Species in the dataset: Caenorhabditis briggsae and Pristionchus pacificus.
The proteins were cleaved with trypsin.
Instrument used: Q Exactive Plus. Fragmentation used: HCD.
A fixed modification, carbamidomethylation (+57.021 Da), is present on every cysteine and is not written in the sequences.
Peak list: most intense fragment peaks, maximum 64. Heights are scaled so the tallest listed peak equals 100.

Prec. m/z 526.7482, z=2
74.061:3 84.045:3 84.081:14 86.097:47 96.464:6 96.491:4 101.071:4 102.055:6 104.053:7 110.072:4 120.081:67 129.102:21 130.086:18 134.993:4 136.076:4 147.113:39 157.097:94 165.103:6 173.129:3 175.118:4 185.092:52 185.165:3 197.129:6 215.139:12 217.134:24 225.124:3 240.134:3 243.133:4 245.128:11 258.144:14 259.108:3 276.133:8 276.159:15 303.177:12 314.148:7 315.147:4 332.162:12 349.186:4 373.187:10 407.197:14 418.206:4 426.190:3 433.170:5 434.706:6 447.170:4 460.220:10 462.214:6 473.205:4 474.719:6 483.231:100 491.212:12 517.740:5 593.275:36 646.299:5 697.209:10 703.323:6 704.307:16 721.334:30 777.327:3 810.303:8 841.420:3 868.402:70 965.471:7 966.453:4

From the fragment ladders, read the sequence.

The neutral mass is 1051.482 Da for the 2+ precursor at m/z 526.7482.

y ions, from the C-terminus, starting at water plus a proton (19.018):
y1 147.113: +128.095 = K
y2 276.159: +129.046 = E
y3 407.197: +131.038 = M
y4 593.275: +186.078 = W
y5 721.334: +128.059 = Q
y6 868.402: +147.068 = F
Mass difference, last y ion to MH+: 184.09 = a gap, perhaps P + S

b ions, from the N-terminus, starting at a proton (1.007):
b2 185.092: +184.085 = a gap, perhaps P + S
b3 332.162: +147.070 = F
b4 460.220: +128.058 = Q
b5 646.299: +186.079 = W
The whole peptide (MH+ - H2O) lies 388.18 above the last b ion, matching unidentified residues

Reading, N- to C-terminus: [gap 184.085]FQWMEK (unresolved stretches are given as masses).

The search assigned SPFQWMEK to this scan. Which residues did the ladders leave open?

SP accounts for the 184.085 gap (calc. 184.085).
The whole peptide comes to 1051.480 Da, against 1051.482 measured.

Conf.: almost certain
Annotation:
84.045: E-H2O immonium
84.081: K-NH3 immonium
101.071: Q immonium
102.055: E immonium
104.053: M immonium
120.081: F immonium
129.102: y1-H2O
130.086: y1-NH3
147.113: y1
157.097: a2
185.092: b2
217.134: internal PF-CO
245.128: internal PF
258.144: y2-H2O
276.133: internal FQ
276.159: y2
314.148: b3-H2O
315.147: internal QW
332.162: b3
373.187: internal PFQ
407.197: y3
426.190: y6-NH3++
434.706: y6++
447.170: internal WME
460.220: b4
462.214: internal FQW
474.719: y7-NH3++
483.231: y7++
517.740: precursor-H2O++
593.275: y4
646.299: b5
703.323: y5-H2O
704.307: y5-NH3
721.334: y5
868.402: y6